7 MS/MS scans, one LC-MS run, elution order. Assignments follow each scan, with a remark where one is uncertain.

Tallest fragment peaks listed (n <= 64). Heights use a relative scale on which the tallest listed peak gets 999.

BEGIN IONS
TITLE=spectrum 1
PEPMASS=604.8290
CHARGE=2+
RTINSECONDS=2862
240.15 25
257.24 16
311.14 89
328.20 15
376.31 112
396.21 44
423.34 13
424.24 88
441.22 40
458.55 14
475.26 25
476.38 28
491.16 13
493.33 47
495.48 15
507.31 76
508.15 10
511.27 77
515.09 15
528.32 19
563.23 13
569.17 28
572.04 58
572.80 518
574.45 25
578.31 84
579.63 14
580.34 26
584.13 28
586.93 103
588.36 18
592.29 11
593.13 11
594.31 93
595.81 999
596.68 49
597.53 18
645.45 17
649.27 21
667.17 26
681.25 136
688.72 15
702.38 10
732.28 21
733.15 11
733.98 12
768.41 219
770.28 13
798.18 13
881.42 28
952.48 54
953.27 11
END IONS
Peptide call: QQALSSSMK[+229.1629], 99%
Chemical formula: C47[13C]4H90N13[15N]O17S; Calculated monoisotopic mass: 1207.6434 Da; Share of listed intensity explained: 59%; Protein match: RRM domain-containing protein (PAPYR_10879, A0ABQ8U8U7)
Assignments: 240.15 b2-17; 311.14 b3-17; 376.31 y1; 424.24 b4-17; 441.22 b4; 507.31 y2; 508.15 y2 iso1; 511.27 b5-17; 594.31 y3; 595.81 parent-18^2+; 681.25 y4; 768.41 y5; 881.42 y6; 952.48 y7

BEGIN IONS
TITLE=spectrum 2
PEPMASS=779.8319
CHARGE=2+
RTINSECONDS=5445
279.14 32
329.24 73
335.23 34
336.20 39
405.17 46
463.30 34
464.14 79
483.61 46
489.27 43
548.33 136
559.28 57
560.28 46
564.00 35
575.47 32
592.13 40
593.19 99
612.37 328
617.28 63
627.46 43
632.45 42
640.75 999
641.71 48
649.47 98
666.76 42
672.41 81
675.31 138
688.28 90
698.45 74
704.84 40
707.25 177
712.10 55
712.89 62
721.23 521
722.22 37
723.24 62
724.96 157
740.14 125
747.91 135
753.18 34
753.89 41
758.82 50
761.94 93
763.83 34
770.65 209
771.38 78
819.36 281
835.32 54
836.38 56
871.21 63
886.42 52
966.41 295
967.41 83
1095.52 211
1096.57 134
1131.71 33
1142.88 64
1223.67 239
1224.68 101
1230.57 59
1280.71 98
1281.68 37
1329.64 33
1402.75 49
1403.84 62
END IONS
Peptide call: [+229.1629]-VC[+57.0215]QAMM[+15.9949]EQ[+0.9840]GC[+57.0215]V, 50%
Assignments: 329.24 b1; 335.23 y3; 464.14 y4; 489.27 b2; 593.19 y5; 617.28 b3; 688.28 b4; 723.24 y6-17; 740.14 y6; 770.65 parent-18^2+; 819.36 b5; 871.21 y7; 966.41 b6; 967.41 b6 iso1; 1095.52 b7; 1096.57 b7 iso1

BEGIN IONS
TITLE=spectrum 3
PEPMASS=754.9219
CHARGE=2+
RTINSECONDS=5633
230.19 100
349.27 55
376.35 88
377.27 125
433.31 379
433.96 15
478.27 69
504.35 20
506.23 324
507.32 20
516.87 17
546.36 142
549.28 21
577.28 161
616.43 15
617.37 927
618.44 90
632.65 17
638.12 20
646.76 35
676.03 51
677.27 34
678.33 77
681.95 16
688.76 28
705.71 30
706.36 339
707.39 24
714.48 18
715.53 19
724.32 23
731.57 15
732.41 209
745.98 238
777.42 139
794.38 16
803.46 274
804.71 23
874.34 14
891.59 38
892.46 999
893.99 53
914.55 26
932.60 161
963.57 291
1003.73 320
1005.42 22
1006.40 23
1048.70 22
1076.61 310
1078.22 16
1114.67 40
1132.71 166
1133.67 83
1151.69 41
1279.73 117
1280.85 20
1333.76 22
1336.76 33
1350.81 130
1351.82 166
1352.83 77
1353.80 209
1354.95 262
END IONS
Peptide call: [+229.1629]-FEAEAN[+0.9840]AIGK[+229.1629], 98%
Chemical formula: C62[13C]8H111N13[15N]2O21; Calculated monoisotopic mass: 1507.8288 Da; Share of listed intensity explained: 76%
Assignments: 349.27 a1; 376.35 y1; 377.27 b1; 433.31 y2; 478.27 a2; 506.23 b2; 507.32 b2 iso1; 546.36 y3; 549.28 a3; 577.28 b3; 617.37 y4; 618.44 y4 iso1; 678.33 a4; 706.36 b4; 707.39 b4 iso1; 732.41 y5; 745.98 parent-18^2+; 777.42 b5; 803.46 y6; 892.46 b6; 914.55 y7-18; 932.60 y7; 963.57 b7; 1003.73 y8; 1076.61 b8; 1114.67 y9-18; 1132.71 y9

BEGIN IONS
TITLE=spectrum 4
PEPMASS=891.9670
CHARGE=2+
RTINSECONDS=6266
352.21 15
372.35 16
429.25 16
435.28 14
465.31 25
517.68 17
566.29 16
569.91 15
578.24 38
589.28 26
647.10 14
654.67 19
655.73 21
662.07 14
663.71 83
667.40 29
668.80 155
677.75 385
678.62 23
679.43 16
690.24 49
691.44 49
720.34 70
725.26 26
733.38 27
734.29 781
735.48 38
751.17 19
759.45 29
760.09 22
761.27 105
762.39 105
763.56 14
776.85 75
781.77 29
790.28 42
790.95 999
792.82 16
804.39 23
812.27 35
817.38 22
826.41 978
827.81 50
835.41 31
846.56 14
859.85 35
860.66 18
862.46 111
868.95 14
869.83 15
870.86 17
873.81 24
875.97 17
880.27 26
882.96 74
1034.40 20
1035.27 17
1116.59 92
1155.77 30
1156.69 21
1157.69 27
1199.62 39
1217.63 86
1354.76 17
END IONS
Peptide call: [+229.1629]-AAGC[+57.0215]TAEPETHLLAL, 99%
Chemical formula: C74[13C]4H128N19[15N]O25S; Calculated monoisotopic mass: 1781.9185 Da; Share of listed intensity explained: 74%; Protein match: Narbonolide/10-deoxymethynolide synthase PikA1 (PAPYR_8948, A0ABQ8U9J5)
Assignments: 589.28 b4; 667.40 y6; 668.80 y12-18^2+ or b11-18^2+; 677.75 y12^2+ or b11^2+; 690.24 b5; 733.38 a6; 734.29 b12^2+; 761.27 b6; 790.95 b13^2+; 826.41 b14^2+; 862.46 a7; 882.96 parent-18^2+; 1116.59 b9; 1199.62 b10-18; 1217.63 b10

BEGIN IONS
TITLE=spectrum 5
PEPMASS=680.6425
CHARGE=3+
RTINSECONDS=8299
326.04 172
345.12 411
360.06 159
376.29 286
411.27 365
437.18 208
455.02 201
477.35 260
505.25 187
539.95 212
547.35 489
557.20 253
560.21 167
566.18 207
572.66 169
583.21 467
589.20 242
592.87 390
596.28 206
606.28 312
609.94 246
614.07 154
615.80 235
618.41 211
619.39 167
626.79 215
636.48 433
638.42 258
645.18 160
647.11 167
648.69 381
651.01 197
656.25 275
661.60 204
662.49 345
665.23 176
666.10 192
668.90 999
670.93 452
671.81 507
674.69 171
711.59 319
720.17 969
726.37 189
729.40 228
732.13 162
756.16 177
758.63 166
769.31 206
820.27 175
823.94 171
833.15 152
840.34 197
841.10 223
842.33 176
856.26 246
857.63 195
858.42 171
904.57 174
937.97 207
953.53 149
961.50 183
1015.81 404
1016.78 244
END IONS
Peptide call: [+229.1629]-ATGFSFLC[+57.0215]ASSVQEC[+57.0215]M[+15.9949], 90%
Chemical formula: C83[13C]4H135N20[15N]O29S3; Calculated monoisotopic mass: 2038.9001 Da; Share of listed intensity explained: 23%
Assignments: 326.04 y2; 455.02 y3; 557.20 b8^2+; 583.21 y4; 592.87 b9^2+; 606.28 b4; 636.48 b10^2+; 670.93 b11-18^2+; 729.40 b12^2+; 769.31 y6; 840.34 b6; 856.26 y7; 937.97 b15^2+; 953.53 b7

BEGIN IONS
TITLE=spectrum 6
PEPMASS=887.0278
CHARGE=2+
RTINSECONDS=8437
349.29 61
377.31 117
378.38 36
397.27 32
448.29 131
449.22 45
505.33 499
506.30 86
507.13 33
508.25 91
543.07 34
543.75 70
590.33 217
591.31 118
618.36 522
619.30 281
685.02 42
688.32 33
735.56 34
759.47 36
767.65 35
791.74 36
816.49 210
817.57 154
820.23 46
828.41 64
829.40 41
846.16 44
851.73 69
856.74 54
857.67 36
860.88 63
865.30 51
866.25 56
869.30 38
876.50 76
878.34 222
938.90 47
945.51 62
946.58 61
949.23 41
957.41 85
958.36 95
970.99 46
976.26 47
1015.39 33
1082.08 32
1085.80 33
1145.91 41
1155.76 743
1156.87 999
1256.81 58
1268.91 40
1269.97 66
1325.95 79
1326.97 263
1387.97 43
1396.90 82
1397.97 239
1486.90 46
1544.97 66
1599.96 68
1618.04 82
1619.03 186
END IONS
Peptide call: [+229.1629]-FAGLPLQ[+0.9840]GASTIVLR, 99%
Chemical formula: C79[13C]4H138N19[15N]O22; Calculated monoisotopic mass: 1772.0399 Da; Share of listed intensity explained: 49%; Protein match: CCT-beta (PAPYR_4665, A0ABQ8UPV6)
Assignments: 349.29 a1; 377.31 b1; 378.38 b1 iso1; 448.29 b2; 449.22 b2 iso1; 505.33 b3; 506.30 b3 iso1; 590.33 a4; 618.36 b4; 619.30 b4 iso1; 759.47 y7; 816.49 y8; 828.41 b6; 829.40 b6 iso1; 878.34 parent-18^2+; 945.51 y9; 1085.80 b9; 1155.76 y11; 1256.81 b11-17; 1268.91 y12; 1325.95 y13; 1396.90 y14

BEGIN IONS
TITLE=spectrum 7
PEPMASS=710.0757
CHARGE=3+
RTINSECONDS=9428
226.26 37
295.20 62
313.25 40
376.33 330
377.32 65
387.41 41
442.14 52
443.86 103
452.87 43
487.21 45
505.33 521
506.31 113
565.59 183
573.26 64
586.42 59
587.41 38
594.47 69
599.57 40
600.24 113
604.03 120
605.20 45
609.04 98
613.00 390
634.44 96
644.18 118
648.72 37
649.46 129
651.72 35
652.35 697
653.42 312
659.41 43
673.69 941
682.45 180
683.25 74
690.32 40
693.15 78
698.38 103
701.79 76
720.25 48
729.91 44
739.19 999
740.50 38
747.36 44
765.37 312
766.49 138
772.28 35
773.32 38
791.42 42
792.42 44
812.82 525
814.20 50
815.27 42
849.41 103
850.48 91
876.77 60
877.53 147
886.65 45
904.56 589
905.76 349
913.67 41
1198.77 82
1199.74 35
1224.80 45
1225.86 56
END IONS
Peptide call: [+229.1629]-AFIETLPAGSFLFEK[+229.1629], 99%
Chemical formula: C97[13C]8H160N18[15N]2O26; Calculated monoisotopic mass: 2127.2022 Da; Share of listed intensity explained: 71%; Protein match: Signal recognition particle subunit SRP72 (PAPYR_2409, A0ABQ8UQB0)
Assignments: 376.33 y1; 377.32 y1 iso1; 505.33 y2; 506.31 y2 iso1; 565.59 b9^2+; 604.03 y9-18^2+; 609.04 b10^2+; 613.00 y9^2+; 634.44 y3-18; 652.35 y3; 653.42 y3 iso1; 673.69 b11-18^2+; 682.45 b11^2+; 690.32 b4; 729.91 b12-18^2+; 739.19 b12^2+; 765.37 y4; 766.49 y4 iso1; 791.42 b5; 812.82 b13^2+; 904.56 b6; 1198.77 b10-18; 1199.74 b10-18 iso1; 1224.80 y9

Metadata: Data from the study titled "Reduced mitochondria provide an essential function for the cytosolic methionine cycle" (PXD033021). The sample analysed here came from Paratrimastix pyriformis. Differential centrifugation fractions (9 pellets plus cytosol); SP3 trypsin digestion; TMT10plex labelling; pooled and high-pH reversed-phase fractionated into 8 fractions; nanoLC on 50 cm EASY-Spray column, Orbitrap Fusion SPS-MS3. Recorded for this sample: material: cells; tmt channels: differential centrifugation subcellular fractions (LOPIT). The peptides come from proteins digested with trypsin. Acquired on Orbitrap Fusion with CID. Fragments were measured at unit resolution, so match them within 0.5 m/z.